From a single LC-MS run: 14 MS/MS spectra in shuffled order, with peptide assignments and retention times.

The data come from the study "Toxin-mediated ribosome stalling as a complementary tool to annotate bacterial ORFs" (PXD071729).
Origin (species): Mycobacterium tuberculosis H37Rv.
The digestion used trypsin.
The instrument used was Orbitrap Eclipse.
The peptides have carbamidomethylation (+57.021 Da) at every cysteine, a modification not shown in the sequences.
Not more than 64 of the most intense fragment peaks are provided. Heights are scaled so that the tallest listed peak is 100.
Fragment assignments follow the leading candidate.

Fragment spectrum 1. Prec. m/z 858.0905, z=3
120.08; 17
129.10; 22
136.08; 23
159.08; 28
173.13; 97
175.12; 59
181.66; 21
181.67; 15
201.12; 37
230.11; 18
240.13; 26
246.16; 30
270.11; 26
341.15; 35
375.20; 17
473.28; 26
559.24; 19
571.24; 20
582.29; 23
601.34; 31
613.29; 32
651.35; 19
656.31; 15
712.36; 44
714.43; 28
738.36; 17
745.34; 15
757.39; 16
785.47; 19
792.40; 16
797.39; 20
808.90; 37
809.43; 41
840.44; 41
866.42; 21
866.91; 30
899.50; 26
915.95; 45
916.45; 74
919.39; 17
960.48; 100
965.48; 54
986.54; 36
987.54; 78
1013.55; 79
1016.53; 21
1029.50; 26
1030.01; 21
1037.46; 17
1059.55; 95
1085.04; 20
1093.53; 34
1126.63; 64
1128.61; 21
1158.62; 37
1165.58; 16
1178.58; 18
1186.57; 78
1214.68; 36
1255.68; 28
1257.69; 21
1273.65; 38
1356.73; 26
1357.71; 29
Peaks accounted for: 175.12 y1, 246.16 y2, 375.20 y3, 651.35 y11++, 808.90 y14++, 866.42 y15++, 915.95 y16++, 965.48 y17++, 1029.50 y18++, 1093.53 y19++, 1186.57 y21++, 201.12 b2, 1085.04 y19-NH3++, 240.13 b3-H2O, 173.13 a2, 916.45 y16++ 13C
Candidate sequences: {"TVGEQQVVDEADRLIVNTDDEAR": 0.99}
Eluted at 97.0 min

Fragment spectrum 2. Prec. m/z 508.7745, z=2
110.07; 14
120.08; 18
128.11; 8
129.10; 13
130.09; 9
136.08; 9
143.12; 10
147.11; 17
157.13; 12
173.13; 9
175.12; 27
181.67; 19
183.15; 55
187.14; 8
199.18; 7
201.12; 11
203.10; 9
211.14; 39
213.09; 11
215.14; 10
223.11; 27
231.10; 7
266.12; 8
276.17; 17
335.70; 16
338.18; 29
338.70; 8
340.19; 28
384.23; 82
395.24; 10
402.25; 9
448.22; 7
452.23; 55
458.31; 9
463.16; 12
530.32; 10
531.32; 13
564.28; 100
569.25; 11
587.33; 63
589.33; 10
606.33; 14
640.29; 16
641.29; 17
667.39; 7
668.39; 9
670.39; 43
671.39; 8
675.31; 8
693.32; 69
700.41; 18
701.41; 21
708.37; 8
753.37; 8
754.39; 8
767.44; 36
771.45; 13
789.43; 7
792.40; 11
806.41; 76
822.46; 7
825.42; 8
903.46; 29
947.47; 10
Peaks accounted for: 175.12 y1, 338.18 y2, 564.28 y4, 693.32 y5, 806.41 y6, 903.46 y7, 452.23 y7++, 211.14 b2, 675.31 y5-H2O, 183.15 a2, 340.19 internal-PLE, 136.08 imm. Y
Candidate sequences: {"LPLEPEYR": 0.99}
Probably co-isolated: MTHQAAIALGQNLR, 3+, precursor 508.61. Ions: 402.25 y3, 569.25 b5, 587.33 y5, 640.29 b6, 700.41 y6, 753.37 b7, 771.45 y7
Eluted at 61.6 min

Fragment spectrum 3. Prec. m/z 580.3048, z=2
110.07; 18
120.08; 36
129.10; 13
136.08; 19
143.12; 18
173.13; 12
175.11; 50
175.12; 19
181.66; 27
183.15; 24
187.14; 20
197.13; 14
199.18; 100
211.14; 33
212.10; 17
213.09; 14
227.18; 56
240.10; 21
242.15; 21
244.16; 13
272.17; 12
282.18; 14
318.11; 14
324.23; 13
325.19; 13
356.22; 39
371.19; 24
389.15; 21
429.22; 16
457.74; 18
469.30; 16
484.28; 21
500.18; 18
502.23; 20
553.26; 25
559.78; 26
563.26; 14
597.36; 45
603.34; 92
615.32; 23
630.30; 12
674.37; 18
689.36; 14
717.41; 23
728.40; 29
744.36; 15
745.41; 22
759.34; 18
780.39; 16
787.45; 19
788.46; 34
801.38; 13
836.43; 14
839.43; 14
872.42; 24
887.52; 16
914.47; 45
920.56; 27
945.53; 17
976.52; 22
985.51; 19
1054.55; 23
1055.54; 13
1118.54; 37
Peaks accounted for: 175.11 y2, 227.18 b2, 356.22 b3, 469.30 b4, 597.36 b5, 728.40 b6, 914.47 b8, 985.51 b9, 839.43 b7-H2O, 199.18 a2, 318.11 internal-MEG, 371.19 internal-ELQ, 389.15 internal-QME, 484.28 internal-IELQ, 502.23 internal-ELQM
Candidate sequences: {"LIELQMEGAVG": 0.99}
Eluted at 91.1 min

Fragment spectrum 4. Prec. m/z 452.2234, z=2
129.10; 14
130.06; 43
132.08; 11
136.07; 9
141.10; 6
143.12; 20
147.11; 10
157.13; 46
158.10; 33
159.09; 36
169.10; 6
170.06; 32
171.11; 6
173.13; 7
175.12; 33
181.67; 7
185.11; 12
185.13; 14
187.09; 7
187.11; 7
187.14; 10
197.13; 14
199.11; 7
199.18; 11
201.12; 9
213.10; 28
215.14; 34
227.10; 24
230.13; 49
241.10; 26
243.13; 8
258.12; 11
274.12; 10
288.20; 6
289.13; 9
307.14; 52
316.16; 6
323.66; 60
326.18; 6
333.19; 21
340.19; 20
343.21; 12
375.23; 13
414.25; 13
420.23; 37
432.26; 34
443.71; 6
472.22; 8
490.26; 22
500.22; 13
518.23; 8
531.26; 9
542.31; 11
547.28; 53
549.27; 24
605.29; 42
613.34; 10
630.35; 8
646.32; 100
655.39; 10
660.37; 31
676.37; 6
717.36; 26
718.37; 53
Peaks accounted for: 147.11 y1, 307.14 y2, 420.23 y3, 549.27 y4, 646.32 y5, 323.66 y5++, 717.36 y6, 258.12 b2, 129.10 y1-H2O, 289.13 y2-H2O, 531.26 y4-H2O, 230.13 a2, 443.71 precursor-NH3++, 340.19 internal-PEL, 500.22 internal-PELC, 159.09 imm. W
Candidate sequences: {"WAPELCK": 0.99}
Probably co-isolated: SKLTEALAQAPAR, 3+, precursor 452.59. Ions: 175.12 y1, 343.21 y3, 414.25 y4, 542.31 y5, 613.34 y6, 630.35 b6
Eluted at 58.7 min

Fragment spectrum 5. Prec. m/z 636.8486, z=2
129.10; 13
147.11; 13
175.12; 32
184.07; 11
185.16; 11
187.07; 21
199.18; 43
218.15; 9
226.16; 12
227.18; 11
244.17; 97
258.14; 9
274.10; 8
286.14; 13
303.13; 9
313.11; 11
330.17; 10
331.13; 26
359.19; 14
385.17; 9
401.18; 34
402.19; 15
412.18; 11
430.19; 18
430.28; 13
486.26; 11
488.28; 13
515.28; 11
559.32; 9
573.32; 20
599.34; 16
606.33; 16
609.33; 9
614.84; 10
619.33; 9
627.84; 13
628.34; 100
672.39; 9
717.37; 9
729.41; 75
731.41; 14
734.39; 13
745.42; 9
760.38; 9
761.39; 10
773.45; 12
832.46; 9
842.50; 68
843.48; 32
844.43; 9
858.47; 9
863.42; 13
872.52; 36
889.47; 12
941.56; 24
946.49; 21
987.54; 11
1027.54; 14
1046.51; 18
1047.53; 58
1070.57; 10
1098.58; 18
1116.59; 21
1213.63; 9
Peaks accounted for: 175.12 y1, 430.28 y4, 559.32 y5, 773.45 y7, 872.52 y8, 987.54 y9, 1116.59 y10, 401.18 b3, 1027.54 b9, 1098.58 b10, 627.84 precursor-H2O++, 628.34 precursor-NH3++
Candidate sequences: {"REDVLTELAAR": 0.98}
Probably co-isolated: GSGEVIGVTIDPK, 2+, precursor 636.35. Ions: 147.11 y1, 244.17 y2, 331.13 b4, 359.19 y3, 430.19 b5, 573.32 y5, 672.39 y6, 729.41 y7, 842.50 y8, 941.56 y9
Eluted at 70.5 min

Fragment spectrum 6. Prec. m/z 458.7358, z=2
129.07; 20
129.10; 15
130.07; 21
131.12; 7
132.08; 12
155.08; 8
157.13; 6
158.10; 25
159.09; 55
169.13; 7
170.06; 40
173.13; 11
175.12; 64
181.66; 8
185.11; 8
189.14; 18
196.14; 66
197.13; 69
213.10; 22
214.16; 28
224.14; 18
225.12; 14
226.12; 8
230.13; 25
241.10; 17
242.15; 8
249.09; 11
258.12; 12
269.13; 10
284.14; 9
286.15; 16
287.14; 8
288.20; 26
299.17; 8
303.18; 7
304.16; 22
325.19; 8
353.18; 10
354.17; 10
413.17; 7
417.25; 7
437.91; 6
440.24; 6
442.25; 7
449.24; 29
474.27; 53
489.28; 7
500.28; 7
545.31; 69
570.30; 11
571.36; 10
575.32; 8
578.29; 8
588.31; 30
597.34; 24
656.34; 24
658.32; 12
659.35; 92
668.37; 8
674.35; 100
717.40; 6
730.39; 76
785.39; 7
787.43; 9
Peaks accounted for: 175.12 y1, 303.18 y2, 588.31 y5, 659.35 y6, 730.39 y7, 258.12 b2, 158.10 y1-NH3, 286.15 y2-NH3, 442.25 y4-NH3, 570.30 y5-H2O, 230.13 a2, 159.09 imm. W
Candidate sequences: {"WAAEGVQR": 0.99}
Probably co-isolated: QIEAGIER, 2+, precursor 458.25. Ions: 242.15 b2, 304.16 y2, 417.25 y3, 474.27 y4, 545.31 y5, 674.35 y6, 787.43 y7
Eluted at 38.8 min

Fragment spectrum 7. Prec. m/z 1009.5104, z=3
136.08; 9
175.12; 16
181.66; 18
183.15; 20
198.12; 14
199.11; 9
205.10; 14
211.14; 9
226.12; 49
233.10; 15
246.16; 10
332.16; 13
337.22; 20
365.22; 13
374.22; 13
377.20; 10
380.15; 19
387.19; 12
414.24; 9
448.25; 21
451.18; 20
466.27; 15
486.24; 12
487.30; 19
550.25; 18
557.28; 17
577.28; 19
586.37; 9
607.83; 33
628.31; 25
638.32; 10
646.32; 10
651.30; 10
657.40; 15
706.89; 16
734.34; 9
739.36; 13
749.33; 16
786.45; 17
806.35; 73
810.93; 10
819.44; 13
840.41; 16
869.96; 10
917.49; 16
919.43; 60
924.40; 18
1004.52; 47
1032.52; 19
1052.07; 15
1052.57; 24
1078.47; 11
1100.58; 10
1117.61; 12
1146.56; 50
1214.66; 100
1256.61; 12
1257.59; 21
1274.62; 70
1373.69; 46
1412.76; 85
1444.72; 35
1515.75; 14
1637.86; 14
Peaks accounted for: 175.12 y1, 374.22 y3, 487.30 y4, 586.37 y5, 657.40 y6, 786.45 y7, 917.49 y8, 1004.52 y9, 1117.61 y10, 1214.66 y11, 607.83 y11++, 1412.76 y13, 706.89 y13++, 1637.86 y15, 819.44 y15++, 869.96 y16++, 1052.07 y20++, 380.15 b3, 451.18 b4, 550.25 b5, 651.30 b6, 924.40 b9, 1078.47 b11, 1100.58 y10-NH3, 810.93 y15-NH3++, 734.34 b7-H2O, 183.15 internal-PI-CO, 198.12 internal-PQ-CO, 199.11 internal-TP, 211.14 internal-PI, 226.12 internal-PQ, 365.22 internal-PGPI, 387.19 internal-TDAV, 466.27 internal-PGPIT, 136.08 imm. Y, 1052.57 y20++ 13C
Candidate sequences: {"YTDAVTTGDPGPITPQPTPLSMEAVLAQR": 0.99}
Probably co-isolated: TMVATAAVQNLLGGDEAMAR, 2+, precursor 1010.00. Ions: 233.10 b2, 246.16 y2, 332.16 b3, 377.20 y3, 577.28 y5, 646.32 b7, 749.33 y7, 806.35 y8, 919.43 y9, 1032.52 y10, 1146.56 y11, 1274.62 y12, 1373.69 y13, 1444.72 y14, 1515.75 y15
Eluted at 102.5 min

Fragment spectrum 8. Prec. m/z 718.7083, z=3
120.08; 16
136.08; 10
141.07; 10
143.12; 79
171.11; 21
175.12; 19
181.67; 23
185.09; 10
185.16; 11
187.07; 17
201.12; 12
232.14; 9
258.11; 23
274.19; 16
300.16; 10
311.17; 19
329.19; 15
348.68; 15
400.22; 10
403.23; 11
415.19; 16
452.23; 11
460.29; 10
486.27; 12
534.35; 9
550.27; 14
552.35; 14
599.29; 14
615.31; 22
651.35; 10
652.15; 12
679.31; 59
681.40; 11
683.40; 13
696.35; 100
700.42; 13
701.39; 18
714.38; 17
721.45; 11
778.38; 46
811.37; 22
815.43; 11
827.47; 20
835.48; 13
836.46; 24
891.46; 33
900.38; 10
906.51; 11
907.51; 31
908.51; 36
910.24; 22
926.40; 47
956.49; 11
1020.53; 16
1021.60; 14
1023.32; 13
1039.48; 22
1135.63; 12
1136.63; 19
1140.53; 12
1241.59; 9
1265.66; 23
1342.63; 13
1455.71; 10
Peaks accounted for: 175.12 y1, 232.14 y2, 452.23 y4, 599.29 y5, 696.35 y6, 348.68 y6++, 811.37 y7, 926.40 y8, 1039.48 y9, 1140.53 y10, 1241.59 y11, 1342.63 y12, 1455.71 y13, 171.11 b2, 329.19 b4, 400.22 b5, 311.17 b4-H2O, 681.40 b8-H2O, 143.12 a2, 201.12 internal-VT, 120.08 imm. F, 136.08 imm. Y
Candidate sequences: {"AVSAAVTVLTTTLDDPFGYGR": 0.99}
Eluted at 113.4 min

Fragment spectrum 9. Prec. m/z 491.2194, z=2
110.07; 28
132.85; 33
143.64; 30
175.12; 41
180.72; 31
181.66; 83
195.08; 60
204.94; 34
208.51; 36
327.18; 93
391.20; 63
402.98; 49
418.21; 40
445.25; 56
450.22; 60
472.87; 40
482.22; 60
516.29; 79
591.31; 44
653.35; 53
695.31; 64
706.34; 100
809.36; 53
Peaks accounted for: 175.12 y1, 391.20 y3, 591.31 y5, 706.34 y6, 482.22 precursor-H2O++
Candidate sequences: {"QM(ox)DTVESR": 0.99}
Eluted at 19.5 min

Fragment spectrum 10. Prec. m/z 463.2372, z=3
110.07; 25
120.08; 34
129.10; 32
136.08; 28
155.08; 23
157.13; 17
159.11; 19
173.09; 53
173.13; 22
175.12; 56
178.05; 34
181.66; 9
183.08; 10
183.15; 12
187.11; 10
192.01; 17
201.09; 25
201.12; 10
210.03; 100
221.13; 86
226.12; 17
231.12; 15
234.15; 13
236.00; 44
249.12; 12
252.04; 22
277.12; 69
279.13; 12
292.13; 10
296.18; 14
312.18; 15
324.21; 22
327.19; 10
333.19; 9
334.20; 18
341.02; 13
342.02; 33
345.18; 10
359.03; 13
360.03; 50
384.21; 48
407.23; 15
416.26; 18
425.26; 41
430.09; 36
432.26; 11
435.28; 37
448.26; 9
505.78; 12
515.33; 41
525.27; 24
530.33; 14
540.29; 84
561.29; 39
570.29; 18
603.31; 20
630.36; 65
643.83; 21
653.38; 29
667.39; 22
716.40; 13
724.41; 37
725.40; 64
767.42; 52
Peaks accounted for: 175.12 y1, 416.26 y3, 515.33 y4, 630.36 y5, 767.42 y6, 384.21 y6++, 448.26 y7++, 505.78 y8++, 570.29 y9++, 643.83 y10++, 249.12 b2, 561.29 y9-H2O++, 221.13 a2, 110.07 imm. H, 120.08 imm. F
Candidate sequences: {"TFEDKHDVQIR": 0.99}
Probably co-isolated: EAAIDLHR, 2+, precursor 462.75. Ions: 201.09 b2, 312.18 y2, 425.26 y3, 540.29 y4, 653.38 y5, 724.41 y6
Eluted at 38.0 min

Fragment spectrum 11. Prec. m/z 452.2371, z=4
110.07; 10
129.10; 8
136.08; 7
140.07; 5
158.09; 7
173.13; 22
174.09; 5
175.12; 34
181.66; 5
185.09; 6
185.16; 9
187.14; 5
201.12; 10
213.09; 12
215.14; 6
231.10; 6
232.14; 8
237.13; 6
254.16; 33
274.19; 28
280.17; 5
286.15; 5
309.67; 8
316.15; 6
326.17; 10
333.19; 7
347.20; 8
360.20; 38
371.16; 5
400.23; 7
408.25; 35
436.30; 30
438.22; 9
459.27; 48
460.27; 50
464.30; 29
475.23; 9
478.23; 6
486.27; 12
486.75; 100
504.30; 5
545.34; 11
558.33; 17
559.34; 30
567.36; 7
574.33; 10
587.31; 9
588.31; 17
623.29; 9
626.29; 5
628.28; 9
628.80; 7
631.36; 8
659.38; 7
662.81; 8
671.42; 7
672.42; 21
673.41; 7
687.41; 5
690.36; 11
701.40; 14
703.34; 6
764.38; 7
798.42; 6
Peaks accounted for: 175.12 y1, 347.20 y3, 309.67 y5++, 438.22 y8++, 486.75 y9++, 623.29 y12++, 254.16 b2, 464.30 b4, 158.09 y1-NH3, 478.23 y9-NH3++, 662.81 y13-H2O++, 237.13 b2-NH3, 436.30 a4, 371.16 internal-PTGD, 626.29 internal-PAADRD
Candidate sequences: {"RPPLPTGDPAADRDATR": 0.99}
Eluted at 42.6 min

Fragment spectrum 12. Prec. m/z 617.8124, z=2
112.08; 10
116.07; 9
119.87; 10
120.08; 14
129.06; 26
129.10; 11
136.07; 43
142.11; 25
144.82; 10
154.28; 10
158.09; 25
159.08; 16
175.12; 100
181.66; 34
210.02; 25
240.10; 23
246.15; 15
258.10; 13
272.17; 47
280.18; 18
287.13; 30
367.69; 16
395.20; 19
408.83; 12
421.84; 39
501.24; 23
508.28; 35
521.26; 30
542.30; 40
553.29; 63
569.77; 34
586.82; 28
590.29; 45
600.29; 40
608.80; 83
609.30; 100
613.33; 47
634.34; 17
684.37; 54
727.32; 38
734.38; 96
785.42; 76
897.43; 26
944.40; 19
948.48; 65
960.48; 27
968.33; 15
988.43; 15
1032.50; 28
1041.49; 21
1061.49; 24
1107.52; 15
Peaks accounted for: 175.12 y1, 395.20 y3, 508.28 y4, 734.38 y6, 367.69 y6++, 553.29 y9++, 258.10 b2, 501.24 b4, 727.32 b6, 897.43 b8, 158.09 y1-NH3, 960.48 y8-NH3, 240.10 b2-H2O, 608.80 precursor-H2O++, 609.30 precursor-NH3++, 136.07 imm. Y
Candidate sequences: {"EQSRPELGYR": 0.99}
Eluted at 37.3 min

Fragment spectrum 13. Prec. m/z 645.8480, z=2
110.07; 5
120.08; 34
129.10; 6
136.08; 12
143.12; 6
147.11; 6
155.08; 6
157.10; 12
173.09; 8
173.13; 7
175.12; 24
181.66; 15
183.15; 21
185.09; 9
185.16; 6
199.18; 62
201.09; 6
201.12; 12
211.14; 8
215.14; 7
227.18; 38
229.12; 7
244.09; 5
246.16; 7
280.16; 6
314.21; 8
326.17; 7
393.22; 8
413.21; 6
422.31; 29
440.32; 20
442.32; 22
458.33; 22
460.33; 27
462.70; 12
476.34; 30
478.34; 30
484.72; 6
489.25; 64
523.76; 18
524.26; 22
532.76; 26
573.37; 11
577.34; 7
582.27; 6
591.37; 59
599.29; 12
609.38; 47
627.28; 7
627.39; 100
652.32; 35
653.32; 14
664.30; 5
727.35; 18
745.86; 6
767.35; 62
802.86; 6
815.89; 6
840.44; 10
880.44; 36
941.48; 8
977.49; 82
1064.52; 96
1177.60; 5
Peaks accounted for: 175.12 y1, 246.16 y2, 393.22 y3, 524.26 y4, 652.32 y5, 767.35 y6, 880.44 y7, 977.49 y8, 489.25 y8++, 1064.52 y9, 532.76 y9++, 1177.60 y10, 227.18 b2, 314.21 b3, 523.76 y9-H2O++, 199.18 a2, 157.10 internal-SP-CO, 173.13 internal-LS-CO, 183.15 internal-PL-CO, 185.09 internal-SP, 201.12 internal-LS, 211.14 internal-PL, 229.12 internal-LD, 244.09 internal-DQ, 326.17 internal-PLD, 413.21 internal-SPLD, 120.08 imm. F
Candidate sequences: {"LLSPLDQMFAR": 0.99}
Eluted at 102.9 min

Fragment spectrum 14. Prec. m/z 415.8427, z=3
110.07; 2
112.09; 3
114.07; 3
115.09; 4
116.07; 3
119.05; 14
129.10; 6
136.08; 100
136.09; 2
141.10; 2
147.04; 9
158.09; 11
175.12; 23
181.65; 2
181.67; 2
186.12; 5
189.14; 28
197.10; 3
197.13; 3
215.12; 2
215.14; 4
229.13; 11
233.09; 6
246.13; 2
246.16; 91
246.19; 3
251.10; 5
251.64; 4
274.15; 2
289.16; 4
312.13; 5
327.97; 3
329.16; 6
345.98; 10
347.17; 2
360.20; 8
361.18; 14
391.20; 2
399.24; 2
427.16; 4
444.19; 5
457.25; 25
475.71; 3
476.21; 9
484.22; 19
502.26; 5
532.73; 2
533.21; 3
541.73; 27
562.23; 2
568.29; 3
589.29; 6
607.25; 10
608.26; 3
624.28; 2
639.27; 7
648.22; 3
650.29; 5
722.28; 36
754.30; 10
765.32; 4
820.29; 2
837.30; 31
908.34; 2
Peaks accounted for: 175.12 y1, 246.16 y2, 361.18 y3, 476.21 y4, 639.27 y5, 754.30 y6, 484.22 y8++, 541.73 y9++, 607.25 b5, 158.09 y1-NH3, 229.13 y2-NH3, 532.73 y9-H2O++, 251.10 a2, 329.16 internal-DGR, 112.09 imm. R-NH3, 136.08 imm. Y
Candidate sequences: {"YDGRDYDDAR": 0.99}
Eluted at 26.1 min